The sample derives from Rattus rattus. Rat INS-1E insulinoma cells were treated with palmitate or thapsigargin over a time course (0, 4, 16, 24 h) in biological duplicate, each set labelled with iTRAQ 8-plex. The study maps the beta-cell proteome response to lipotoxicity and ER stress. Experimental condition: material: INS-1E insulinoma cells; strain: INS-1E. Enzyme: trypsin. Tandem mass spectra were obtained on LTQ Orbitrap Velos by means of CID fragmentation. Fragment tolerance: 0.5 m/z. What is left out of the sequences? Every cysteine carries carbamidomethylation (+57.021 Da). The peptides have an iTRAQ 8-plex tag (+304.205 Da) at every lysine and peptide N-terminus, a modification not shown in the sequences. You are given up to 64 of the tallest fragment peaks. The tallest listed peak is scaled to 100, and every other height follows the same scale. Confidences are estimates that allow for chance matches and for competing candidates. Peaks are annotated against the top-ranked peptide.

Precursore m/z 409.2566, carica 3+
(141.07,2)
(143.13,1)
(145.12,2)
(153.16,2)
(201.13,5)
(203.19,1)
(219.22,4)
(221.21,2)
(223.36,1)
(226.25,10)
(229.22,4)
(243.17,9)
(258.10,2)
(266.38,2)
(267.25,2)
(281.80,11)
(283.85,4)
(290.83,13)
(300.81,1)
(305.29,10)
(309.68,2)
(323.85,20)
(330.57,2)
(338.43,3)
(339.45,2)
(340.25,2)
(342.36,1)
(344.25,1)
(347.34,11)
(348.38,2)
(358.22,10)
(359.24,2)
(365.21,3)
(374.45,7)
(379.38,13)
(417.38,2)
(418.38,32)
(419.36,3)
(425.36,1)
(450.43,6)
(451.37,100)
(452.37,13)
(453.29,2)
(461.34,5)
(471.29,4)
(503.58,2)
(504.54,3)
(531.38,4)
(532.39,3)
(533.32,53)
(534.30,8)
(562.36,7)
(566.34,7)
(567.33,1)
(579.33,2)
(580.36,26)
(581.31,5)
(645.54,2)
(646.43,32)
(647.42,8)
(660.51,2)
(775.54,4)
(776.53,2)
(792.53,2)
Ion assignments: 418.38 -> b1 +L | 531.38 -> b2 +L | 305.29 -> y2-NH3
Candidate sequences:
1. LLYLPFR (75%)
2. IYIILMR (15%)
Neutral mass: 1224.748 Da